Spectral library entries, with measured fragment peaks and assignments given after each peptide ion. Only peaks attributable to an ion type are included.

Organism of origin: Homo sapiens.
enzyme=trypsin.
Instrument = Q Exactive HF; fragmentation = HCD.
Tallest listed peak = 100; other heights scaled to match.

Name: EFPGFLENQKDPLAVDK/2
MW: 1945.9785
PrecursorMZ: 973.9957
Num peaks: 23
147.113 24 y1
155.082 17 PG internal
249.124 33 a2
262.140 54 y2
277.119 15 b2
302.149 26 FPG internal
361.208 29 y3
413.184 13 b4-H2O
432.245 35 y4
496.277 13 PLAVD internal
544.278 21 PGFLE internal
642.382 95 y6
757.413 19 y7
826.937 12 y15-H2O++
834.411 13 b15-H2O++
835.943 100 y15++
885.501 18 y8
1127.602 20 y10
1239.630 16 y11-NH3
1256.640 22 y11
1287.601 14 b11-H2O
1369.710 13 y12
1670.850 15 y15
ID confidence: almost certain, 99%

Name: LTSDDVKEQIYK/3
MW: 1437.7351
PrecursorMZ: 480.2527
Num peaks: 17
129.102 100 y1-H2O
130.086 42 y1-NH3
136.076 65 Imm-Y
147.113 69 y1
187.144 54 a2
215.139 13 b2
310.175 64 y2
318.093 37 SDD internal
419.140 12 TSDD internal
454.265 10 y7++
499.285 10 KEQI internal
612.813 43 y10++
662.356 13 y5-H2O
663.333 27 y11++
680.359 44 y5
808.455 52 y6
907.529 12 y7
ID confidence: almost certain, 99%